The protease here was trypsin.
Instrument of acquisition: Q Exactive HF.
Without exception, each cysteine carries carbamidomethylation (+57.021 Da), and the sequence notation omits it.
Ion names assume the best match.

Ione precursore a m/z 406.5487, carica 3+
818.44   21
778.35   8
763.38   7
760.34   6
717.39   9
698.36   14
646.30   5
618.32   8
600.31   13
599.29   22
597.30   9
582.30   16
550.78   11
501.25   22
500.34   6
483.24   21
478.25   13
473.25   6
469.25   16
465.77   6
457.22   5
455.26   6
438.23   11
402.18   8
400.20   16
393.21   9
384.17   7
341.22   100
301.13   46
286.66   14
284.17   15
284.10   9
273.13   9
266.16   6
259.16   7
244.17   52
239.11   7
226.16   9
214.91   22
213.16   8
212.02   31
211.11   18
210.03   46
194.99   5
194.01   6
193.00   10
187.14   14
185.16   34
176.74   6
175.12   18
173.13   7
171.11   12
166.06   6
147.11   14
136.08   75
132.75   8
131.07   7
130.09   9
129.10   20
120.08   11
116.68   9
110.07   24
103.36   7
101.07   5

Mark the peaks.
147.11 y(1)
244.17 y(2)
341.22 y(3)
171.11 y(3)^2
455.26 y(4)
618.32 y(5)
717.39 y(6)
818.44 y(7)
478.25 y(8)^2
400.20 b(3)
501.25 b(4)
600.31 b(5)
763.38 b(6)
129.10 y(1)-H2O
130.09 y(1)-NH3
226.16 y(2)-H2O
438.23 y(4)-NH3
469.25 y(8)-H2O^2
550.78 y(9)-H2O^2
483.24 b(4)-H2O
582.30 b(5)-H2O
473.25 a(4)
239.11 HT internal
273.13 YH-CO internal
301.13 YH internal
384.17 YHT-H2O internal
402.18 YHT internal
110.07 imm. H
136.08 imm. Y

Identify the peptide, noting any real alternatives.
VYHTVYNPPK (99%)

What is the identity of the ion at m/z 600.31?
The m/z 600.31 peak is b(5), meaning the first 5 residues (VYHTV), charge 1+.